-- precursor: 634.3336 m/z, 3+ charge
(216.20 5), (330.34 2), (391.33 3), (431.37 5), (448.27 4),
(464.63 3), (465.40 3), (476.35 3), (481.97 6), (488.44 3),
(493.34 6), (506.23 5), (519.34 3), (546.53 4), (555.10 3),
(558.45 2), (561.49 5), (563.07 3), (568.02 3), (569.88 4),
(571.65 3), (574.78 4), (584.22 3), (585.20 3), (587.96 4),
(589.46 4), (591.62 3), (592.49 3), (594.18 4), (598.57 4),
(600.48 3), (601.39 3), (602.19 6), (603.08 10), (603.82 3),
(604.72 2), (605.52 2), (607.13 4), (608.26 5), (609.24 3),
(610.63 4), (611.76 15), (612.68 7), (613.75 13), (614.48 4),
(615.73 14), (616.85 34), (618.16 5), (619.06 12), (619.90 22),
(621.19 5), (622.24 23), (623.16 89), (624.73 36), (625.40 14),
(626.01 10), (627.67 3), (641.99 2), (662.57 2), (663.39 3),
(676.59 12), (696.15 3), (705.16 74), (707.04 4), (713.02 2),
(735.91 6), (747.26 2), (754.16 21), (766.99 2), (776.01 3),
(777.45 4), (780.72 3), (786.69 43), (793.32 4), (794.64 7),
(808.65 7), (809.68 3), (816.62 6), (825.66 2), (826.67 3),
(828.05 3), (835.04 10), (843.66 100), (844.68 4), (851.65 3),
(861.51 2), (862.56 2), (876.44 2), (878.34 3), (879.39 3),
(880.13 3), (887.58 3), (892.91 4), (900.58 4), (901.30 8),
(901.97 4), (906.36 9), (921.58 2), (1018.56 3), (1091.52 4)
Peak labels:
861.51 y7
1091.52 y9 +ET
603.08 y10++ +L
676.59 y11++ +F
705.16 y12++ +G
786.69 y13++ +Y
843.66 y14++ +N
216.20 b2 +TN
493.34 b4 +NY
Best match: TNNYGFLETPYQVVKK - 99%
Error: +3.1 ppm; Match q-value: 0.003

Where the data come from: The study's record names Bathymodiolus thermophilus and Bathymodiolus azoricus. Recorded for this sample: material: gill tissue. The protease here was trypsin. MS2 resolution: low (0.5 m/z tolerance).